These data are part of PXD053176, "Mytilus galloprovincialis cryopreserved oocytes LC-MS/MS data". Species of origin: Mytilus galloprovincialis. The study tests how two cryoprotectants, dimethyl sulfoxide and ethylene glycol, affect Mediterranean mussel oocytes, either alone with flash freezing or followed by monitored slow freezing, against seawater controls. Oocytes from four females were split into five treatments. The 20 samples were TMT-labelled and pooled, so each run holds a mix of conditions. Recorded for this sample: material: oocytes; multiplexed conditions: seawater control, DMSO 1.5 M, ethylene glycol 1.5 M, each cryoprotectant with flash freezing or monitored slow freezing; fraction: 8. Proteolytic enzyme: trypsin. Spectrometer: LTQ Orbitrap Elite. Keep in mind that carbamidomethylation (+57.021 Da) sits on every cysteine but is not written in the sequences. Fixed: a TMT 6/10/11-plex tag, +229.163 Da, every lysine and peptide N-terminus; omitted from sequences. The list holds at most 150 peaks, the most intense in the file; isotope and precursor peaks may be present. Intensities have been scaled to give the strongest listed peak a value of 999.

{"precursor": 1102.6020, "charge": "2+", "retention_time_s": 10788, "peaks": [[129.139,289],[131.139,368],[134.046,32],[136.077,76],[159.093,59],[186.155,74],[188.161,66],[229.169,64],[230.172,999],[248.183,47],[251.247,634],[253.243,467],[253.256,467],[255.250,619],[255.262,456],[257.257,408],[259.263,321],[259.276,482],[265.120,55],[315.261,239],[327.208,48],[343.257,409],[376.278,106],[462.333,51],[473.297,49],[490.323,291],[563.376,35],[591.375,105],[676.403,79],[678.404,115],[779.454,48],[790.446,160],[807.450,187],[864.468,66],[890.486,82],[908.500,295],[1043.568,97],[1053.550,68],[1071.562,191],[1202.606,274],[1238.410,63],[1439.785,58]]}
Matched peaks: 376.28 y1, 676.40 y3, 790.45 y4, 343.26 b1, 490.32 b2, 591.38 b3, 678.40 b4, 807.45 b5, 908.50 b6, 1071.56 b7, 1202.61 b8, 473.30 y2-NH3, 890.49 b6-H2O, 1053.55 b7-H2O, 315.26 a1, 462.33 a2, 563.38 a3, 779.45 a5, 1043.57 a7, 327.21 internal LVN, 136.08 Y immonium, 159.09 W immonium, 230.17 tag ion, 129.14 reporter ion, 131.14 reporter ion
Call: LFTSETYMLVNWNK
Match confidence: 99%
Molecular formula: C97[13C]8H160N20[15N]2O27S; Monoisotopic mass: 2203.1753 Da; Intensity explained: 52%; Backbone bonds with an ion: 11 of 13; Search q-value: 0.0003; Protein match: VWFD domain-containing protein (MGAL_10B092382A, A0A8B6HNF8); Location: 1897-1910; Protein's organism: Mytilus galloprovincialis; Neutral mass: 2203.189 Da